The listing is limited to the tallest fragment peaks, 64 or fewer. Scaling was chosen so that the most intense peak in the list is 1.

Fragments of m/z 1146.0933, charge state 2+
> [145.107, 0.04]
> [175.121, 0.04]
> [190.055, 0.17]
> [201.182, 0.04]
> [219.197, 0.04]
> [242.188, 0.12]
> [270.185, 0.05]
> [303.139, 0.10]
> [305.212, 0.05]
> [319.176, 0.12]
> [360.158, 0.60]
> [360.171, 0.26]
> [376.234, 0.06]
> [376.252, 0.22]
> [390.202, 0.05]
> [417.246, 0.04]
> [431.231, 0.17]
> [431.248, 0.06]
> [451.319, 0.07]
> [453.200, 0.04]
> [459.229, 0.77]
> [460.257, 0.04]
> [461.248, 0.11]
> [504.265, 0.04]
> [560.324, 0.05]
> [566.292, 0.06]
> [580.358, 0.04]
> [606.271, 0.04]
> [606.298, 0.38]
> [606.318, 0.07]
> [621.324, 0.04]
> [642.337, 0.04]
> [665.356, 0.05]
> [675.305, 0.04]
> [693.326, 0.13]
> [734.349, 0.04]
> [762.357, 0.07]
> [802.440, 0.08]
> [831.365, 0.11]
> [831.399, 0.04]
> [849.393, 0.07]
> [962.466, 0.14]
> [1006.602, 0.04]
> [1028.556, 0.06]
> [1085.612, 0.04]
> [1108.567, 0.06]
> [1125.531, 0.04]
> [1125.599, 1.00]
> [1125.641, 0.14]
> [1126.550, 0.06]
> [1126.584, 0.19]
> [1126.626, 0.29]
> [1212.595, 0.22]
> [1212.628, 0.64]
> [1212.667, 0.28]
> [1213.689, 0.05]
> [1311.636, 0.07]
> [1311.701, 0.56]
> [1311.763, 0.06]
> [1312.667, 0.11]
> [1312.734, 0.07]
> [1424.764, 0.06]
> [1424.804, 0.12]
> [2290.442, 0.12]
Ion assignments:
| m/z | ion |
|---|---|
| 175.12 | y1 |
| 319.18 | y3 |
| 390.20 | y4 |
| 461.25 | y5 |
| 560.32 | y6 |
| 802.44 | y8 |
| 1028.56 | y10 |
| 1125.60 | y11 |
| 1212.63 | y12 |
| 1311.70 | y13 |
| 1424.76 | y14 |
| 190.06 | b1 |
| 303.14 | b2 |
| 360.16 | b3 |
| 459.23 | b4 |
| 606.30 | b5 |
| 693.33 | b6 |
| 1108.57 | y11-NH3 |
| 675.31 | b6-H2O |
| 762.36 | b7-H2O |
| 849.39 | b8-H2O |
| 962.47 | b9-H2O |
| 431.23 | a4 |
| 270.19 | int. LGV |
| 453.20 | int. PPEE |
| 665.36 | int. PPEELV |
Best hit: [+42.0106]-M[+15.9949]LGVFSSSIVSPPEELVAAGSR
Assignment confidence: 99%
PTMs: acetylation on the N-terminus and oxidation on M1
Elemental formula: C100H163N25O34S
Matched intensity: 62%
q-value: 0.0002
Precursor neutral mass: 2290.172 Da
Residues whose order the peaks leave open: P13-E14, E15-L16, G20-S21

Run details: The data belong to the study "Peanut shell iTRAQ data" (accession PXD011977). The sample was prepared from Arachis hypogaea. Cleaved with trypsin. Spectrometer: TripleTOF 5600.